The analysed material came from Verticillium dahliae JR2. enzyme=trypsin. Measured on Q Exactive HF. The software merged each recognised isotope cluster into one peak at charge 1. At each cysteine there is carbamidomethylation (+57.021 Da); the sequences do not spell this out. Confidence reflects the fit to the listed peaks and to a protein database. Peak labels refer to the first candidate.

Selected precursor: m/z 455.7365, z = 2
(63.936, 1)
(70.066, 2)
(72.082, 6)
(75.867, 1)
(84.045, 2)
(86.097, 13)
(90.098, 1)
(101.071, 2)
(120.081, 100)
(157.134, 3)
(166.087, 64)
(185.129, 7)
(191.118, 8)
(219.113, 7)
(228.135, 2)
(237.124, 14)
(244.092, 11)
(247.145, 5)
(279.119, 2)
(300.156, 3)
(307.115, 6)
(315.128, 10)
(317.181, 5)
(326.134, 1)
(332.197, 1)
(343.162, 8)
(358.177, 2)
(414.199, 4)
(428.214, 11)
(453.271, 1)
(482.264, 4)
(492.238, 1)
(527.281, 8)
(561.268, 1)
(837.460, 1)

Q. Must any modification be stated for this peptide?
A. No, none.

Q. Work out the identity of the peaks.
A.
y1 +F: 166.087
y2 +A: 237.124
b2 +LA: 185.129
b3 +D: 300.156
b4 +Q: 428.214
b5 +V: 527.281
y2-H2O: 219.113
a2: 157.134
internal-QV: 228.135
internal-DQ: 244.092
internal-VF: 247.145
internal-ADQ: 315.128
internal-DQV: 343.162
internal-ADQV: 414.199
imm. V: 72.082
imm. Q-NH3: 84.045
imm. L/I: 86.097
imm. Q: 101.071
imm. F: 120.081

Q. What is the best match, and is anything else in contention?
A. LADQVFAF, confident

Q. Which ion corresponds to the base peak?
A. mz=120.081; ion=imm. F; description=the immonium ion of phenylalanine

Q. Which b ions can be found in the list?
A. b2, b3, b4 and b5.

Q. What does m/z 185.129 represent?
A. The ion at m/z 185.129 is b2, corresponding to the first 2 residues (LA), charge 1+.